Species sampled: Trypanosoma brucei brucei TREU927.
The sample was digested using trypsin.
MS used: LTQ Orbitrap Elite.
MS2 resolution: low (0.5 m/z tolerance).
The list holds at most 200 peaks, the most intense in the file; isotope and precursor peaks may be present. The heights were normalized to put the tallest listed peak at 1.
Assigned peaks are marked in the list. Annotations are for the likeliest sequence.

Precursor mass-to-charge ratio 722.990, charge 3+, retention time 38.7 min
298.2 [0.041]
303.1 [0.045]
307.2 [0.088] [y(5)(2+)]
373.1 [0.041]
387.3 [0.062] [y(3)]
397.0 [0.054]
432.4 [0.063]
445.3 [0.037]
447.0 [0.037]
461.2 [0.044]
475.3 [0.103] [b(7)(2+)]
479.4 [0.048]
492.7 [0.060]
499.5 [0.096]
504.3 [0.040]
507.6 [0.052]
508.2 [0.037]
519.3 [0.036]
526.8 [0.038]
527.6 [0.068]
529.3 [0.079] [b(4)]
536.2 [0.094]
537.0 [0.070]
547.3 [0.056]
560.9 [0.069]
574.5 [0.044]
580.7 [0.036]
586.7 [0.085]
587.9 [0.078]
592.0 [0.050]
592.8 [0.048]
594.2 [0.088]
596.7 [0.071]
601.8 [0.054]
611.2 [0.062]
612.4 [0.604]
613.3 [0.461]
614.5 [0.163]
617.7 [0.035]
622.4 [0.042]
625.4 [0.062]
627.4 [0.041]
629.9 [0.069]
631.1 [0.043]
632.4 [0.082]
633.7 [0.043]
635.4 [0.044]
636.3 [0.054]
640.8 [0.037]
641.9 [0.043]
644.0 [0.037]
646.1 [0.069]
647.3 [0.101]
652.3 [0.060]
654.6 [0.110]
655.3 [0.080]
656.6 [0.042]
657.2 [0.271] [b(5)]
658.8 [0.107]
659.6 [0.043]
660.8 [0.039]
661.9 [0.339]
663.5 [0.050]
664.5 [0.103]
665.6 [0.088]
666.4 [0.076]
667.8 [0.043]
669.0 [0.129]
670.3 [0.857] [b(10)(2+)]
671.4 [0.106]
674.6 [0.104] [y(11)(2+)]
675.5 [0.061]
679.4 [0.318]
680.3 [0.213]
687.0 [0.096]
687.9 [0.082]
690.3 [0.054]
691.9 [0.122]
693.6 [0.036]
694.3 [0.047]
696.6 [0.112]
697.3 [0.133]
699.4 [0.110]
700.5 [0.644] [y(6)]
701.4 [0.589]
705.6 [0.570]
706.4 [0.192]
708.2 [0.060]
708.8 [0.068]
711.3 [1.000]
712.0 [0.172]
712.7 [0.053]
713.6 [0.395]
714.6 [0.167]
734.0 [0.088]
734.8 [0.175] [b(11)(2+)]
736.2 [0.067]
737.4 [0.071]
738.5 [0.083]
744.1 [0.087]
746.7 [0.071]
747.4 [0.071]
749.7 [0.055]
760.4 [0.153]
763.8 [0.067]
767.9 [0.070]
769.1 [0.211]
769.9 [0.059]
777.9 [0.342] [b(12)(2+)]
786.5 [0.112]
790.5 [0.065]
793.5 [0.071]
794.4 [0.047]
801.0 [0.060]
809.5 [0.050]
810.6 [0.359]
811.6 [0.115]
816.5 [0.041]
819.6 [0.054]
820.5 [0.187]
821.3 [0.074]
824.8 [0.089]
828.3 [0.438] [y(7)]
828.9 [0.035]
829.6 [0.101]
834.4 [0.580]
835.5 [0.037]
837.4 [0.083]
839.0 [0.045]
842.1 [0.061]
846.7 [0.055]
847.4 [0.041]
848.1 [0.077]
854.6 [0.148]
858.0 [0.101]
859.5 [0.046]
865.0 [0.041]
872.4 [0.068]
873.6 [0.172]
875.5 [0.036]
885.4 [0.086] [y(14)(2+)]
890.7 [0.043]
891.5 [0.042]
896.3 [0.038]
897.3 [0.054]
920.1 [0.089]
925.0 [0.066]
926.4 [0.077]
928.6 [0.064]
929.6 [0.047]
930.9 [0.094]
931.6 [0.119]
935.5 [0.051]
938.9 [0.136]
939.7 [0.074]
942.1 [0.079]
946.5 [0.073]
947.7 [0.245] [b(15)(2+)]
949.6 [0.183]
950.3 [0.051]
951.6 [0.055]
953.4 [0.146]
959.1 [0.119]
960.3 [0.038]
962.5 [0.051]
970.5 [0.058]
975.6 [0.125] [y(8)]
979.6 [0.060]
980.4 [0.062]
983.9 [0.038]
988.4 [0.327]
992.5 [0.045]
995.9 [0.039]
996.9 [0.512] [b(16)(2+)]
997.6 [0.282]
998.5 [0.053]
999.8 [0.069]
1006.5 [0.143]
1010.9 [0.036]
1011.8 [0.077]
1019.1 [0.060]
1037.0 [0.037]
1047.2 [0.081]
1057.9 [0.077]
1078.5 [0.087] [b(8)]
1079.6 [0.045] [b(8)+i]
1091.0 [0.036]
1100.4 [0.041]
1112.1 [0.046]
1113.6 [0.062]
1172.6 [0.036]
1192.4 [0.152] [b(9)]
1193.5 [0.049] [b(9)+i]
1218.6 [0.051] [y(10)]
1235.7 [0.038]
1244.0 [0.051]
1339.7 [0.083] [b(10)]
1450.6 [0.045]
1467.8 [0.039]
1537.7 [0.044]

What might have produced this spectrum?
HEMMQYEENFQSPELVR
ID confidence: 0.99

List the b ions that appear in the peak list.
b4, b5, b7, b8, b9, b10, b11, b12, b15 and b16.

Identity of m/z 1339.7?
Peak at m/z 1339.7, assigned b(10): the first 10 residues (HEMMQYEENF), charge 1+.

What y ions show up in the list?
y3, y5, y6, y7, y8, y10, y11 and y14.